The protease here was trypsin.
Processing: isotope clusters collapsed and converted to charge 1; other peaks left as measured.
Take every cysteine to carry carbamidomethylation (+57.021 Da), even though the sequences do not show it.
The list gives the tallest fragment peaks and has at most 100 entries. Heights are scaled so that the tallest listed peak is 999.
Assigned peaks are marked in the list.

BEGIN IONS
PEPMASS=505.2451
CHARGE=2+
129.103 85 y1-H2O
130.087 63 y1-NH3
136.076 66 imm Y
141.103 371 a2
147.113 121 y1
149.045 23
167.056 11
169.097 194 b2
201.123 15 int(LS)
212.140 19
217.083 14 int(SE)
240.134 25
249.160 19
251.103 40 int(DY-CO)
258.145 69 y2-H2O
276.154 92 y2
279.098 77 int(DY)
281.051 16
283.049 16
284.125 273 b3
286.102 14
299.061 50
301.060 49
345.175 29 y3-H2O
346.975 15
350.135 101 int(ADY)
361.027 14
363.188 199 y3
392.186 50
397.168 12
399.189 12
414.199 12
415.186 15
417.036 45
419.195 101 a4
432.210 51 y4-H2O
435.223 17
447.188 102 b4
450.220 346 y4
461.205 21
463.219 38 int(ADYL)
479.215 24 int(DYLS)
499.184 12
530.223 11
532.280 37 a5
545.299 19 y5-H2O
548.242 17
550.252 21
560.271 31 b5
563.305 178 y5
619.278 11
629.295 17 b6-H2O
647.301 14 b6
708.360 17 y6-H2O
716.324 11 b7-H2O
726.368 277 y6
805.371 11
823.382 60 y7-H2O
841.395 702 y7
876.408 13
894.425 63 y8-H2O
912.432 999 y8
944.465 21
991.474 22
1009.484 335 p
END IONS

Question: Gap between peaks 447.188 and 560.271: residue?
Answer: It works out to 113.083, which fits leucine or isoleucine (L/I) (residue mass 113.084).

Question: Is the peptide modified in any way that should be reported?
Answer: The answer is no.

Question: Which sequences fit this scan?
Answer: PADYLSSEK
Reliability: 99%

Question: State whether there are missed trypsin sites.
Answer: None.

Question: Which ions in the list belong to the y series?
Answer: y1, y2, y3, y4, y5, y6, y7 and y8.

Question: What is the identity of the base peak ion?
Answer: m/z 912.432 corresponds to y8, i.e. the last 8 residues (ADYLSSEK), charge 1+.

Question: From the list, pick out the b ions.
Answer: b2, b3, b4, b5 and b6.